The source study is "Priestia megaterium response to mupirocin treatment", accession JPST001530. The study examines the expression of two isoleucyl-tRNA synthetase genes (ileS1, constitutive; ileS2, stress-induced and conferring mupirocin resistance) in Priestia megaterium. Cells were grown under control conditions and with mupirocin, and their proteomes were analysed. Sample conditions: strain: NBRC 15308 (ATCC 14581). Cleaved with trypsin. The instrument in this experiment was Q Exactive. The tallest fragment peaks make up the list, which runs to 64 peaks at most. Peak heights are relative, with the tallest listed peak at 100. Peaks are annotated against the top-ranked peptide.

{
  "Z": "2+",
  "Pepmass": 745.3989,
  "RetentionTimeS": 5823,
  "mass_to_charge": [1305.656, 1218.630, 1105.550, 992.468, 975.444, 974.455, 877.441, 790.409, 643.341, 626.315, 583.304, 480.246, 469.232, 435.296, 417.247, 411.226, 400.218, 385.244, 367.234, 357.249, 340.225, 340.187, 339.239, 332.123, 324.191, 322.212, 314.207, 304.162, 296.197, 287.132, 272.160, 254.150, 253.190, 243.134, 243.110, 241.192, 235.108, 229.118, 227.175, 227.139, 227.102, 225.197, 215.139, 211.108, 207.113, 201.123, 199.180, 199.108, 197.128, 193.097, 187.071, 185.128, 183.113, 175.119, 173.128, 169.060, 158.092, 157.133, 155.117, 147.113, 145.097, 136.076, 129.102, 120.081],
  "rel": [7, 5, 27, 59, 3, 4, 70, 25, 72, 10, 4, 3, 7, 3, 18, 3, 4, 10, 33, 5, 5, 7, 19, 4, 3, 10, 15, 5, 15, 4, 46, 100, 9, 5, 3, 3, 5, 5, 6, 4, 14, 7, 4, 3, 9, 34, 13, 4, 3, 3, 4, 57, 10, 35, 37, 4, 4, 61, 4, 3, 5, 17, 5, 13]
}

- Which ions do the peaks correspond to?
  y1 +R 175.119, y2 +E 304.162, y3 +I 417.247, y5 +PE 643.341, y6 +F 790.409, y7 +S 877.441, y8 +D 992.468, y9 +I 1105.550, y10 +L 1218.630, y11 +S 1305.656, b2 +AL 185.128, b3 +S 272.160, b4 +L 385.244, y1-17 158.092, y2-17 287.132, y3-17 400.218, y5-17 626.315, y8-18 974.455, y8-17 975.444, b3-18 254.150, b4-18 367.234, a2 157.133, a4 357.249, internal LS-28 173.128, internal LS-18 183.113, internal PE-28 199.108, internal LI-28 199.180, internal LS 201.123, internal SF-28 207.113, internal EI-28 215.139, internal PE 227.102, internal LI 227.175, internal ID 229.118, internal SF 235.108, internal EI 243.134, internal LSL-18 296.197, internal LSL 314.207, internal PEI 340.187, internal PEIE 469.232, immonium F 120.081

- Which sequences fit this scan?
  1. ALSLIDSFPEIER [very high, 99%]

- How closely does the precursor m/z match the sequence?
  The computed m/z is 745.3985; the error is therefore +0.6 ppm.

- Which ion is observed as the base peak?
  At m/z 254.150 the ion is b3-18, which denotes the first 3 residues (ALS), charge 1+ after loss of water.